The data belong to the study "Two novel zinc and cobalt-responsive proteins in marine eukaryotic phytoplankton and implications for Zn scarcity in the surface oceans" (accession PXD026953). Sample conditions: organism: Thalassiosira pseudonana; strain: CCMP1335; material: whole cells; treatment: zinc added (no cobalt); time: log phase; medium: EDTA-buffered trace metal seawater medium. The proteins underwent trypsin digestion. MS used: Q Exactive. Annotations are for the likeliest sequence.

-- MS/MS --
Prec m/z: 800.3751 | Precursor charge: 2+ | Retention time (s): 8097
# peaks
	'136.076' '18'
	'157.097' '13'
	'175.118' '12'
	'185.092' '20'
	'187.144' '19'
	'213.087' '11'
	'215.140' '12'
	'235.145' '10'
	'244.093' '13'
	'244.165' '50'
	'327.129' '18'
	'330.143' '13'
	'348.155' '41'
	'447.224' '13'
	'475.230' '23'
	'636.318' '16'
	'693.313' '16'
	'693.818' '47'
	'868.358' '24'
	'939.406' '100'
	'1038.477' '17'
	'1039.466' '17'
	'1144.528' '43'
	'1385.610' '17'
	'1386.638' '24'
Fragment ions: [(175.118, "y1 +R"), (475.230, "y4 +NGE"), (868.358, "y7 +FMD"), (939.406, "y8 +A"), (1038.477, "y9 +V"), (1385.610, "y12 +PSY"), (693.313, "y12++"), (215.140, "b2 +IT"), (187.144, "a2"), (157.097, "internal PS-CO"), (185.092, "internal PS"), (330.143, "internal PSY-H2O"), (348.155, "internal PSY"), (447.224, "internal PSYV"), (136.076, "imm. Y")]
Candidate sequences: {"ITPSYVAFMDNGER": "90%"}
Chemical formula: C70H106N18O23S | Precursor error: -2.7 ppm | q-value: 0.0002 | Precursor neutral mass: 1598.736 Da | Stretches of unproven order: I1-T2, P3-Y5, F8-D10, N11-E13